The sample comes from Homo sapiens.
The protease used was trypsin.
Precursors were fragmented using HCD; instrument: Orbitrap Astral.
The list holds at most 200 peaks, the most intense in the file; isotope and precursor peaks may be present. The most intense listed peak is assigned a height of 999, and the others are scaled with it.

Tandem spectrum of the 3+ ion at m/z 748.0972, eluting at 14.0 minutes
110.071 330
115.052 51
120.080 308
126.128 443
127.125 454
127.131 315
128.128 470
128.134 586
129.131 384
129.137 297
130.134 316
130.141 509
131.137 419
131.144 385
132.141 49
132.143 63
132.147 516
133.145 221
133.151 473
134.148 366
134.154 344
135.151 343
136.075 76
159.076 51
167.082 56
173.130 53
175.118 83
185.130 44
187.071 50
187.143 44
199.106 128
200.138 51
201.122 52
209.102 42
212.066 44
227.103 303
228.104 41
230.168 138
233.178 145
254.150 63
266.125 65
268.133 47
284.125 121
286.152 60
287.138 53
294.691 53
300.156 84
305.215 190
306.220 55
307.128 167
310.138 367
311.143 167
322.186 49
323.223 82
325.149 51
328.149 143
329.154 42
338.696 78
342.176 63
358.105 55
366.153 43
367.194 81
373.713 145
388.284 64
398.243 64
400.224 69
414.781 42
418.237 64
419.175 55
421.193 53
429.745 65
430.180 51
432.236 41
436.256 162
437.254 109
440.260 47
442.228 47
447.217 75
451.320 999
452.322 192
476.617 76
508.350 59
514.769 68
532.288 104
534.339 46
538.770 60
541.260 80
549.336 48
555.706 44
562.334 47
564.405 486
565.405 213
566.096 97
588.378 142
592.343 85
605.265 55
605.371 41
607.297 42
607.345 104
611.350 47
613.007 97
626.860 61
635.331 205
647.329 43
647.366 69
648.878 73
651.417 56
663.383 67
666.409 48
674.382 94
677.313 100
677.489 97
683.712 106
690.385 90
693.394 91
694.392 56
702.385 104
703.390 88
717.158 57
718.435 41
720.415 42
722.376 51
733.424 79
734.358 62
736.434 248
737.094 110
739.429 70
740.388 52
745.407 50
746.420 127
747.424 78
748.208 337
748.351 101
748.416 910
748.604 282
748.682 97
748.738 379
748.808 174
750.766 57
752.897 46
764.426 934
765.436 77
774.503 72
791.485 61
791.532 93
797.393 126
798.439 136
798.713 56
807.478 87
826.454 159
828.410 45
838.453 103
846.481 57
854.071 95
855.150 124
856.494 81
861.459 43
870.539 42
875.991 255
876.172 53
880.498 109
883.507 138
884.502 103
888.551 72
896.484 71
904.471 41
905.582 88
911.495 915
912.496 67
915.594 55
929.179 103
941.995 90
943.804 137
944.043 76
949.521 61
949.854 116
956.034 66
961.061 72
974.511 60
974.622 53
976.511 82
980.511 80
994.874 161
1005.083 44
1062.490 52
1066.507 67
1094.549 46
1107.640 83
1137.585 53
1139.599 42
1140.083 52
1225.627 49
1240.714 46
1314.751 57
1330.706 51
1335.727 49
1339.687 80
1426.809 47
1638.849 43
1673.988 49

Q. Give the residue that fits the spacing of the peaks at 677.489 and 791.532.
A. It works out to 114.043, which fits asparagine (N) (residue mass 114.043).

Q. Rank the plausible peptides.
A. [+304.2071]-MLGSAFPETVNNLLK[+304.2071] - 0.99

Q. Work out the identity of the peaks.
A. y1 451.320, b5 764.426, b6 911.495, tag reporter 128.134, tag reporter 132.147, tag reporter 130.141, y2 564.405, tag reporter 133.151, tag reporter 128.128, tag reporter 127.125, tag reporter 126.128, tag reporter 131.137, tag reporter 131.144, tag reporter 129.131, internal PET-H2O 310.138, tag reporter 134.148, tag reporter 134.154, tag reporter 135.151, tag reporter 130.134, tag reporter 127.131, immonium F 120.080, tag reporter 129.137, a5 736.434, tag reporter 133.145, y2+i 565.405, y1+i 452.322, cleaved tag 305.215, internal PET-H2O+i 311.143, b1 436.256, internal PET 328.149, a6 883.507, b5-H2O 746.420, a6+i 884.502, y3 677.489, y4 791.532, b4 693.394, y5 905.582, internal PETVN 541.260, b5-H2O+i 747.424, b5+i 765.436, y5-NH3 888.551, y4-NH3 774.503, b6+i 912.496, internal NNL 342.176, tag reporter 132.143, y9-NH3 1314.751, b4+i 694.392, cleaved tag+i 306.220, b8 1137.585, tag reporter 132.141, b2 549.336, internal PET+i 329.154

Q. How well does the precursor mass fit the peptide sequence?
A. The calculated m/z is 748.0969, so the error is +0.4 ppm.